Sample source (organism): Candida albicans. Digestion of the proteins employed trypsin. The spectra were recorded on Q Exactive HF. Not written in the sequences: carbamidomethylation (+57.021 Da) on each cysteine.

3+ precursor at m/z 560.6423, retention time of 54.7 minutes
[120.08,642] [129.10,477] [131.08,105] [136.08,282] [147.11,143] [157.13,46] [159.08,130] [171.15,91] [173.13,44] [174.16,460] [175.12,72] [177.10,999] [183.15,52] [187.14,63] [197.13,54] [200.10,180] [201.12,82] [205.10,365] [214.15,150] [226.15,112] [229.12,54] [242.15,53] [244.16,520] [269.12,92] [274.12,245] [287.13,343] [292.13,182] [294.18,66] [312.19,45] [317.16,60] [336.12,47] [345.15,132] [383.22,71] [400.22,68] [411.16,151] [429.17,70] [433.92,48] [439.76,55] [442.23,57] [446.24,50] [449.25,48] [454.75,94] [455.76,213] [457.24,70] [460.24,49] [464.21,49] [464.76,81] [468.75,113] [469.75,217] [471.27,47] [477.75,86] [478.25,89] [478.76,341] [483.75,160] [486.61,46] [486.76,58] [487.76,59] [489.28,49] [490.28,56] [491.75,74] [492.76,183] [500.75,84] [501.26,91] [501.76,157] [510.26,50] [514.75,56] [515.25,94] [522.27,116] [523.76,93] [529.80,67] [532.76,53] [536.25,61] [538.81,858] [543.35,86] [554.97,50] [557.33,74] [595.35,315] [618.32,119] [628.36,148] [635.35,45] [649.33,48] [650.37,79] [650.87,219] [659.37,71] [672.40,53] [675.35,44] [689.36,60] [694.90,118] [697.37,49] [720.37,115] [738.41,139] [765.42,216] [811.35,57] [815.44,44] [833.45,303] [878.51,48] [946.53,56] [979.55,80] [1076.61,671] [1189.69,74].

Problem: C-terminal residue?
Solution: K, lysine.

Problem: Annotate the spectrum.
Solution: {"y1 +K": 147.11, "y2 +P": 244.16, "y5 +EAL": 557.33, "y6 +A": 628.36, "y7 +H": 765.42, "y7^2": 383.22, "y8 +I": 878.51, "y8^2": 439.76, "y9 +T": 979.55, "y9^2": 490.28, "y10 +P": 1076.61, "y10^2": 538.81, "y11 +L": 1189.69, "y11^2": 595.35, "y12^2 +Q": 659.37, "y13^2 +A": 694.90, "y14^2 +S": 738.41, "b2 +GF": 205.10, "b3 +S": 292.13, "y1-H2O": 129.10, "y2-H2O": 226.15, "y10-H2O^2": 529.80, "y12-H2O^2": 650.37, "y12-NH3^2": 650.87, "b3-H2O": 274.12, "b4-H2O": 345.15, "a2": 177.10, "p-NH3^3": 554.97, "internal SA-CO": 131.08, "internal SA": 159.08, "internal AQ": 200.10, "internal QL-CO": 214.15, "internal QL": 242.15, "internal SAQ-H2O": 269.12, "internal SAQ": 287.13, "internal LPT-H2O": 294.18, "internal LPT": 312.19, "internal SAQL": 400.22, "internal PTIH": 449.25, "internal PTIHAE": 649.33, "imm F": 120.08}

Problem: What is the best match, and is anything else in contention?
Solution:
#1 GFSAQLPTIHAEALPK (confidence 99%)

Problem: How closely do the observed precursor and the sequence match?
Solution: The deviation from the calculated m/z of 560.6420 is +0.5 ppm.

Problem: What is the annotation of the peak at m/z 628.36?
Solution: m/z 628.36: y6, the last 6 residues (AEALPK), charge 1+.

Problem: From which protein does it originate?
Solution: Uncharacterized protein (CAALFM_C402340WA, Q5AF37), residues 95 to 110.

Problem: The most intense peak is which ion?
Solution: The peak at m/z 177.10 is a2: the first 2 residues (GF), charge 1+, minus CO.